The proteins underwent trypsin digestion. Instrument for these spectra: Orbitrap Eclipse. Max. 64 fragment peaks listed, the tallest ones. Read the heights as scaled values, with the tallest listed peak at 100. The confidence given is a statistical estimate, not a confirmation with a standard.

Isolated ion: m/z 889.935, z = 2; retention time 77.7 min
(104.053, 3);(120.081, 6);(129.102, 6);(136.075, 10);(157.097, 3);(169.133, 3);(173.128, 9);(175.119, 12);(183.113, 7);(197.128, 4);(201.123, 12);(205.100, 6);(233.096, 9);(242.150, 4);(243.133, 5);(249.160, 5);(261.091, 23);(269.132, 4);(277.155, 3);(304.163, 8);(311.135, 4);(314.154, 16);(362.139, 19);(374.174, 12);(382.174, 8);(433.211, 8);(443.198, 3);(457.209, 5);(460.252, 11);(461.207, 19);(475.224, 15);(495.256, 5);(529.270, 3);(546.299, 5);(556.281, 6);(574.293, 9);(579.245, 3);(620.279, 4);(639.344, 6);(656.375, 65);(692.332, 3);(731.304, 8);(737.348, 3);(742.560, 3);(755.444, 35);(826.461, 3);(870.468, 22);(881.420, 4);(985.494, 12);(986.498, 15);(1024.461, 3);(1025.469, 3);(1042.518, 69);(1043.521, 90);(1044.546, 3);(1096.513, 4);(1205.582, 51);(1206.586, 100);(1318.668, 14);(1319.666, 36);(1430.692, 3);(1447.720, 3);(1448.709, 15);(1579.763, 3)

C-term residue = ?
R (arginine).

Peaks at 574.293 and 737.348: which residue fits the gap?
With a residue mass of 163.063, tyrosine (Y) matches the gap of 163.055.

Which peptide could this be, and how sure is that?
VTMELYGDDVPVGVER
Posterior probability: 99%

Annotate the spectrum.
175.119 y1; 304.163 y2; 460.252 y4; 656.375 y6; 755.444 y7; 870.468 y8; 985.494 y9; 1042.518 y10; 1205.582 y11; 1318.668 y12; 1447.720 y13; 201.123 b2; 461.207 b4; 574.293 b5; 737.348 b6; 639.344 y6-NH3; 1430.692 y13-NH3; 183.113 b2-H2O; 314.154 b3-H2O; 443.198 b4-H2O; 556.281 b5-H2O; 173.128 a2; 433.211 a4; 546.299 a5; 881.420 parent-NH3++; 129.102 internal VG-CO; 157.097 internal VG; 169.133 internal VP-CO; 197.128 internal VP; 205.100 internal TM-CO; 233.096 internal TM; 243.133 internal EL; 249.160 internal LY-CO; 261.091 internal ME; 277.155 internal LY; 362.139 internal TME; 374.174 internal MEL; 475.224 internal TMEL; 104.053 imm(M); 136.075 imm(Y)

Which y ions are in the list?
y1, y2, y4, y6, y7, y8, y9, y10, y11, y12 and y13.

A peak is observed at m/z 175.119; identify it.
That's y1 at m/z 175.119, in other words the last residue (R), charge 1+.